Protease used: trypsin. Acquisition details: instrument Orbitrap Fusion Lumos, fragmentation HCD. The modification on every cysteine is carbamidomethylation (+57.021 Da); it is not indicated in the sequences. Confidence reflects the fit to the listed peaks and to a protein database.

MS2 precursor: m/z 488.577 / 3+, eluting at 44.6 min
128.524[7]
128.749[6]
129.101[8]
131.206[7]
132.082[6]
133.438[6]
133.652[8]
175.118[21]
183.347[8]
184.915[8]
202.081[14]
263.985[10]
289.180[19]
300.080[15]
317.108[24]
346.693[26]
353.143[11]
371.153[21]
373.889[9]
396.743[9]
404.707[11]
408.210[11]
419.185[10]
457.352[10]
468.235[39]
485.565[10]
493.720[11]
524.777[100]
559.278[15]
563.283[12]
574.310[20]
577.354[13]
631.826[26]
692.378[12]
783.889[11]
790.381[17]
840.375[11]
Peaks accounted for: y1 (175.118); y4 (577.354); y4++ (289.180); y5 (692.378); y5++ (346.693); y7++ (468.235); y8++ (524.777); y9++ (574.310); y10++ (631.826); b2 (202.081); b3 (317.108); y6-NH3 (790.381); b3-NH3 (300.080)
Likeliest peptide: SNDVIQDDVFRR (prob. 99%)
Mods: none | Formula: C61H98N20O22 | Backbone bonds with an ion: 7 of 11 | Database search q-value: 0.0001 | Measured neutral mass: 1462.709 Da